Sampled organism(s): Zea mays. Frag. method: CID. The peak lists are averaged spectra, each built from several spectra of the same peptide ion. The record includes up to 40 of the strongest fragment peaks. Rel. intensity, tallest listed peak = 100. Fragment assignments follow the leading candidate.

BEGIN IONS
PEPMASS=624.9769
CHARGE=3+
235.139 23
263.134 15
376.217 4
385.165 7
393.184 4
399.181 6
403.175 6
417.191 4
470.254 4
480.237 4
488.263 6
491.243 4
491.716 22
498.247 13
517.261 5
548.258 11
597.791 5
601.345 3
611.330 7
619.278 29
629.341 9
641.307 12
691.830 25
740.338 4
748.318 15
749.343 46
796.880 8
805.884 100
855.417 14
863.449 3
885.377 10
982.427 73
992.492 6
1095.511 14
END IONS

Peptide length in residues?
It has 16 residues.

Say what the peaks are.
y3 (393.184), y5 (619.278), y6 (748.318), y7 (885.377), y8 (982.427), y8^2 (491.716), y9 (1095.511), y9^2 (548.258), y10^2 (597.791), y11^2 (641.307), y12^2 (691.830), y13^2 (749.343), y14^2 (805.884), y15^2 (855.417), b2 (263.134), b3 (376.217), b4 (491.243), y13-H2O^2 (740.338), y14-H2O^2 (796.880), a2 (235.139), internal DTSV (403.175), internal LDTS (417.191)

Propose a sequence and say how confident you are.
YVLDTSVLPHEPESMR (0.99)

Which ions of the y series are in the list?
y3, y5, y6, y7, y8, y9, y10, y11, y12, y13, y14 and y15.

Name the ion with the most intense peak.
The signal at m/z 805.884 is annotated y14^2: the last 14 residues (LDTSVLPHEPESMR), charge 2+.